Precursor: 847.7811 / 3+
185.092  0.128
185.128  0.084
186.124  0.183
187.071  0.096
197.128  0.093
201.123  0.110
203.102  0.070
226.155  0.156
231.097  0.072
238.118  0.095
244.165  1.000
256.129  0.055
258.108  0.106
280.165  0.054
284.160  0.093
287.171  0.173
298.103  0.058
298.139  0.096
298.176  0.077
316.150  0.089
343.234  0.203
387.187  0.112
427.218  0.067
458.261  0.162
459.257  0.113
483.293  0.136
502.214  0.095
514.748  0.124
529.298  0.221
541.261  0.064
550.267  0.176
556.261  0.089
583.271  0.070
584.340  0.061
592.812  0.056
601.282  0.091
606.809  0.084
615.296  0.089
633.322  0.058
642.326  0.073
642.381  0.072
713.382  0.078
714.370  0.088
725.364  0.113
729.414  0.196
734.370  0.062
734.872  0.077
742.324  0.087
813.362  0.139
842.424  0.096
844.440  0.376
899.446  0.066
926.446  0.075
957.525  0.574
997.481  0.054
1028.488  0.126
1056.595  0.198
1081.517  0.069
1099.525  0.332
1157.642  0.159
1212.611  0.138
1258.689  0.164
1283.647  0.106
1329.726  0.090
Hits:
- TGKPVTEEGEALATTVLDSIADVPK: 99%
Modified residues: none
Calculated mass: 2540.3221 Da
Intensity explained: 85%
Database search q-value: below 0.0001
From protein: D,D-heptose 1,7-bisphosphate phosphatase (gmhB, B6EHZ1)
Residues: 155-179
Protein's organism: Aliivibrio salmonicida
Stretches of unproven order: T1-K3, P4-V5, P24-K25
Peak labels:
185.092  0.128 = int. TT-H2O
185.128  0.084 = int. AL
186.124  0.183 = int. GK
187.071  0.096 = int. EG
197.128  0.093 = int. PV
201.123  0.110 = int. VT
203.102  0.070 = int. TT
226.155  0.156 = y2-H2O
231.097  0.072 = int. TE
238.118  0.095 = ?
244.165  1.000 = y2
256.129  0.055 = ?
258.108  0.106 = int. GEA
280.165  0.054 = int. PVT-H2O
284.160  0.093 = b6-NH3^2
287.171  0.173 = b3
298.103  0.058 = ?
298.139  0.096 = int. LDS-H2O
298.176  0.077 = int. PVT
316.150  0.089 = int. LDS
343.234  0.203 = y3
387.187  0.112 = int. DSIA
427.218  0.067 = int. PVTE
458.261  0.162 = y4
459.257  0.113 = ?
483.293  0.136 = b5
502.214  0.095 = ?
514.748  0.124 = b10^2
529.298  0.221 = y5
541.261  0.064 = b11-H2O^2
550.267  0.176 = b11^2
556.261  0.089 = int. PVTEE
583.271  0.070 = ?
584.340  0.061 = b6
592.812  0.056 = ?
601.282  0.091 = ?
606.809  0.084 = b12^2
615.296  0.089 = ?
633.322  0.058 = b13-H2O^2
642.326  0.073 = b13^2
642.381  0.072 = y6
713.382  0.078 = b7
714.370  0.088 = ?
725.364  0.113 = ?
729.414  0.196 = y7
734.370  0.062 = b15-H2O^2
734.872  0.077 = b15-H2O^2 M+1
742.324  0.087 = ?
813.362  0.139 = ?
842.424  0.096 = b8
844.440  0.376 = y8
899.446  0.066 = b9
926.446  0.075 = ?
957.525  0.574 = y9
997.481  0.054 = ?
1028.488  0.126 = b10
1056.595  0.198 = y10
1081.517  0.069 = b11-H2O
1099.525  0.332 = b11
1157.642  0.159 = y11
1212.611  0.138 = b12
1258.689  0.164 = y12
1283.647  0.106 = b13
1329.726  0.090 = y13

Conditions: Origin (species): Aliivibrio salmonicida LFI1238. Recorded for this sample: strain: LFI1238; medium: minimal medium with 1% beta-chitin as sole carbon source; time: mid-exponential phase. Protease used: trypsin. Fragmentation was carried out by HCD, with Q Exactive as the instrument.